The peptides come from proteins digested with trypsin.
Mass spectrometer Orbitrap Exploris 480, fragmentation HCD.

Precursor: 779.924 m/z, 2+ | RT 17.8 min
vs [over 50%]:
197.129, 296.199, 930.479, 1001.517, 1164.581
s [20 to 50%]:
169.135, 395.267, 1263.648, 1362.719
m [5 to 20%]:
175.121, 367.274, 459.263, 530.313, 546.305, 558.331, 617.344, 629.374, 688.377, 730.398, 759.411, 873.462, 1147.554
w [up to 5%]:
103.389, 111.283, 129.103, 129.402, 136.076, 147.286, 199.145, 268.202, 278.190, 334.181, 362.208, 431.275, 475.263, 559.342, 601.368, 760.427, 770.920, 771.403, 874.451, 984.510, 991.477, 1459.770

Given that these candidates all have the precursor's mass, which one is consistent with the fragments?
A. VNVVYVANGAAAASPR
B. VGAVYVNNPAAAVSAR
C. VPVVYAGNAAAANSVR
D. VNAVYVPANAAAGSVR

The answer is C.

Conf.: 99%
Peak identities: 136.076 = imm Y, 169.135 = a2, 175.121 = y1, 197.129 = b2, 199.145 = int. VV, 268.202 = a3, 278.190 = b3-H2O, 296.199 = b3, 362.208 = int. VVY, 367.274 = a4, 395.267 = b4, 459.263 = int. PVVY, 475.263 = y4, 546.305 = y5, 558.331 = b5, 617.344 = y6, 629.374 = b6, 688.377 = y7, 730.398 = y15^2, 759.411 = y8, 770.920 = precursor-H2O^2, 771.403 = precursor-NH3^2, 873.462 = y9, 930.479 = y10, 1001.517 = y11, 1147.554 = y12-NH3, 1164.581 = y12, 1263.648 = y13, 1362.719 = y14, 1459.770 = y15